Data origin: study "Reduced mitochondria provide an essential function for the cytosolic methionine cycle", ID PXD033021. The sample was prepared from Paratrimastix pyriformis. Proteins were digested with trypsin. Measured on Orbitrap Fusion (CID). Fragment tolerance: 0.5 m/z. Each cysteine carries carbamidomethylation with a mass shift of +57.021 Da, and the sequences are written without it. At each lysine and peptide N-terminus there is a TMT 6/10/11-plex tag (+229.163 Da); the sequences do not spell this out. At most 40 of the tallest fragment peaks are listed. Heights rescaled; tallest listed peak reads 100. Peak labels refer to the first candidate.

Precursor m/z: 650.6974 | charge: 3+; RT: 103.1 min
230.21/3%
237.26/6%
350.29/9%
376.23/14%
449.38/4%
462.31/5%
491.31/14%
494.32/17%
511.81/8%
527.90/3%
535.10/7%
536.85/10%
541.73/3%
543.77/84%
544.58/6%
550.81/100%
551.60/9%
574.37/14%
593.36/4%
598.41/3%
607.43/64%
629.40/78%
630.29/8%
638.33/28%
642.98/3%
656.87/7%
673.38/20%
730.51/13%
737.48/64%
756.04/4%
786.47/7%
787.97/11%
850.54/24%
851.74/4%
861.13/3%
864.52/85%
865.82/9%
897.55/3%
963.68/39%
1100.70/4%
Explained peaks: y1 +K 376.23, y2 +D 491.31, y3 +M[Oxidation] 638.33, y4 +V 737.48, y5 +I 850.54, y6(2+) +H 494.32, y7(2+) +V 543.77, b6 864.52, b7 +V 963.68, b8 +H 1100.70, b8(2+) 550.81, b9(2+) +I 607.43, b10(2+) +V 656.87, b11(2+) +M[Oxidation] 730.51, y9-18(2+) 642.98, b8-18(2+) 541.73, b9-18(2+) 598.41
Best hit: FGTITDVHIVM[Oxidation]DK (0.99)
Molecular formula: C82[13C]8H146N18[15N]2O25S
Explained intensity: 71%
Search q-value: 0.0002
Species: Paratrimastix pyriformis
Residues whose order the peaks leave open: F1-D6